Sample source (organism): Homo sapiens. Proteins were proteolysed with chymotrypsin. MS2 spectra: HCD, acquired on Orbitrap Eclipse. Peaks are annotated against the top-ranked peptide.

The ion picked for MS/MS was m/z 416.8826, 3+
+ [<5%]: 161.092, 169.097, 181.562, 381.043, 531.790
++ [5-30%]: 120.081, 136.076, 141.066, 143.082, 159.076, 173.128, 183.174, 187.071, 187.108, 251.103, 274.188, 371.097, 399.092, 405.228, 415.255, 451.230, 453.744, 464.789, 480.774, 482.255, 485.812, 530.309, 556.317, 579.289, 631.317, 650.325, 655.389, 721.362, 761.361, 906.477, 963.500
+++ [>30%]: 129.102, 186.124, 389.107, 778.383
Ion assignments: 120.081 = Imm-F, 159.076 = a2+, 187.071 = b2+, 451.230 = y3+, 453.744 = y8++, 482.255 = y9++, 531.790 = y10++, 579.289 = y4+, 650.325 = y5+, 721.362 = y6+, 761.361 = y7-NH3+, 778.383 = y7+, 906.477 = y8+, 963.500 = y9+
Suggested sequence: ADVGKGAAQREF (99%)
Modifications: none | Calculated monoisotopic mass: 1247.6258 Da | Precursor error: +0.1 ppm | Explained intensity: 39% | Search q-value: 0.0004 | Protein: ADP/ATP translocase 1 (SLC25A4, P12235) | Species: Homo sapiens